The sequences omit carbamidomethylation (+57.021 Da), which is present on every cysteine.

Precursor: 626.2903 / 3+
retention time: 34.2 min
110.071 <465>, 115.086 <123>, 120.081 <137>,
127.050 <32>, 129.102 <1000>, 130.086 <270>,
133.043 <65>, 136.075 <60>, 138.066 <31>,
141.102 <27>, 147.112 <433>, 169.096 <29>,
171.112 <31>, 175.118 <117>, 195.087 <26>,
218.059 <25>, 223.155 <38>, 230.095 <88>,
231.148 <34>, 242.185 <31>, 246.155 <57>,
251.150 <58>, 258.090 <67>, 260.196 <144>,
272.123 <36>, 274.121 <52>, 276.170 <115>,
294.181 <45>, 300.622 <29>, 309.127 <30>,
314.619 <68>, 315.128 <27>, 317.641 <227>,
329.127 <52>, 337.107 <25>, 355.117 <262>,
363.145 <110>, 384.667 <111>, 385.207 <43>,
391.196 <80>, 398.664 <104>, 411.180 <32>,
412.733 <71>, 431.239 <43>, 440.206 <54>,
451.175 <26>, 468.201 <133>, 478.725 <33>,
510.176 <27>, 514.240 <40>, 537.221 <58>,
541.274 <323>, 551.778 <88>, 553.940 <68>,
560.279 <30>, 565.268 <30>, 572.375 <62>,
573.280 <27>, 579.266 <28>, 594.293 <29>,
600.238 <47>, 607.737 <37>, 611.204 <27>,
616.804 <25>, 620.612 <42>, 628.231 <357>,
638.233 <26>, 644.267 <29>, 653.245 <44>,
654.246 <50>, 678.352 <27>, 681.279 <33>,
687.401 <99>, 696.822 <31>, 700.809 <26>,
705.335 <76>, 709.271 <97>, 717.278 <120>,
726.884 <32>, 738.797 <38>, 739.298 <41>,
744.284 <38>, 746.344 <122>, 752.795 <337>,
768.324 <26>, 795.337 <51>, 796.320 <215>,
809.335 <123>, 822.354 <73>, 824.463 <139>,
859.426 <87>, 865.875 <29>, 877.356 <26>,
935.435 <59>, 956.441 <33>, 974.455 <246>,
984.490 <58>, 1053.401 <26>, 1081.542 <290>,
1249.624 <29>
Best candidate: CGHLCPAPCHDQALIK
Match confidence: confident
Mods: only the fixed ones
Calculated mass: 1875.8542 Da
Mass error: -2.7 ppm
Cleavages seen: 14 of 15
Organism: Homo sapiens
Explained peaks: immonium H at 110.071, y1-H2O at 129.102, y1-NH3 at 130.086, a1 at 133.043, int PA-CO at 141.102, y1 at 147.112, int PA at 169.096, int GH at 195.087, b2 at 218.059, int HL-CO at 223.155, int CP-CO at 230.095, y2-H2O at 242.185, int HL at 251.150, int CP at 258.090, y2 at 260.196, int LC at 274.121, b5(2+) at 314.619, int DQA at 315.128, int CPA at 329.127, b3-H2O at 337.107, b3 at 355.117, b6(2+) at 363.145, b7(2+) at 398.664, int HLC at 411.180, y7(2+) at 412.733, a4 at 440.206, b4 at 468.201, int PCHD at 510.176, y9(2+) at 541.274, y14(3+) at 553.940, y5 at 572.375, a5 at 600.238, y11-NH3(2+) at 616.804, parent-NH3(3+) at 620.612, b5 at 628.231, int PCHDQ at 638.233, b11(2+) at 653.245, y6 at 687.401, y12-NH3(2+) at 696.822, y12(2+) at 705.335, int PCHDQA at 709.271, b12(2+) at 717.278, b13-NH3(2+) at 744.284, b13(2+) at 752.795, a7 at 768.324, b7 at 796.320, b14(2+) at 809.335, y7 at 824.463, b15(2+) at 865.875, y8 at 984.490, b9 at 1053.401, y9 at 1081.542, y11 at 1249.624

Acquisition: The sample analysed here came from Homo sapiens. Sample details: method: strong cation exchange fractionation; extract: strong cation exchange peptide fraction; fraction: SCX fraction X. The proteins were cleaved with trypsin. Precursor fragmentation: HCD.